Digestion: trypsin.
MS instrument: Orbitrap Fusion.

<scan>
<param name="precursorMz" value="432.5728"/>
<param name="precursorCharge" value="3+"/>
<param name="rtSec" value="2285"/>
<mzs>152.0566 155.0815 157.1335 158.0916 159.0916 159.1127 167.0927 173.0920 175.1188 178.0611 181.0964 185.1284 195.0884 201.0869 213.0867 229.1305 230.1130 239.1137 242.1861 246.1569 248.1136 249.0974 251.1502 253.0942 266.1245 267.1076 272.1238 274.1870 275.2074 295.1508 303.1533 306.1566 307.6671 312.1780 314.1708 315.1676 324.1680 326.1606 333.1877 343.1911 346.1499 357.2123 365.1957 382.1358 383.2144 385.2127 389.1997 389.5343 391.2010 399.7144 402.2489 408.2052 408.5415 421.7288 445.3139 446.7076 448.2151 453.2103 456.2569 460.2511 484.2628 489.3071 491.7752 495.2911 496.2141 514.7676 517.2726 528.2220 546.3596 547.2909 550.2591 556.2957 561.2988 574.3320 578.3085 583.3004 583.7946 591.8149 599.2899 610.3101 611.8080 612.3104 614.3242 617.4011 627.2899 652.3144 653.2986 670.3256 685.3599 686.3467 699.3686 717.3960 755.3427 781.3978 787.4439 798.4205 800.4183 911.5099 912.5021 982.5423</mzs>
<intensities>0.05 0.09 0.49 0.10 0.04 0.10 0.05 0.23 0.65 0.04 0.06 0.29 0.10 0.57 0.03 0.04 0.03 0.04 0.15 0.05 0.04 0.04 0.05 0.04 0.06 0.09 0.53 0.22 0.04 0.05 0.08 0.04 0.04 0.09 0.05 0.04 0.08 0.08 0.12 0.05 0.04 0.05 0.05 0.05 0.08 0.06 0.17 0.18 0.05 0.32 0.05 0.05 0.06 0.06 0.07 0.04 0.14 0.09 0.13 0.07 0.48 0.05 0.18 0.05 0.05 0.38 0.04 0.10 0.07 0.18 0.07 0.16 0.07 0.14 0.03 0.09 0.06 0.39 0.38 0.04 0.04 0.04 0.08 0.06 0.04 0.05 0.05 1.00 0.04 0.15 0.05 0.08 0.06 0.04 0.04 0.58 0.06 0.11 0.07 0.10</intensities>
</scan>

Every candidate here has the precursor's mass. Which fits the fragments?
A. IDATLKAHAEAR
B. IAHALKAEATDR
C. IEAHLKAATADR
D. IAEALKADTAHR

D, which is IAEALKADTAHR. b and y ions that find a matching peak: 6 for A, 6 for B, 7 for C and 17 for D.

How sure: secure, 99%
Identified fragments: int. TA-H2O 155.0815 | a2 157.1335 | y1-NH3 158.0916 | int. TA 173.0920 | y1 175.1188 | b2 185.1284 | int. AE 201.0869 | int. LK 242.1861 | int. AEA 272.1238 | y2-NH3 295.1508 | y2 312.1780 | b3 314.1708 | int. KAD 315.1676 | y3 383.2144 | y7-NH3 2+ 391.2010 | y7 2+ 399.7144 | y8 2+ 456.2569 | y4 484.2628 | y9 2+ 491.7752 | y10-H2O 2+ 547.2909 | y10 2+ 556.2957 | b11 2+ 561.2988 | y11-NH3 2+ 583.3004 | y11 2+ 591.8149 | y5 599.2899 | y6-H2O 652.3144 | y6-NH3 653.2986 | y6 670.3256 | y7-NH3 781.3978 | y7 798.4205 | y8 911.5099 | y9 982.5423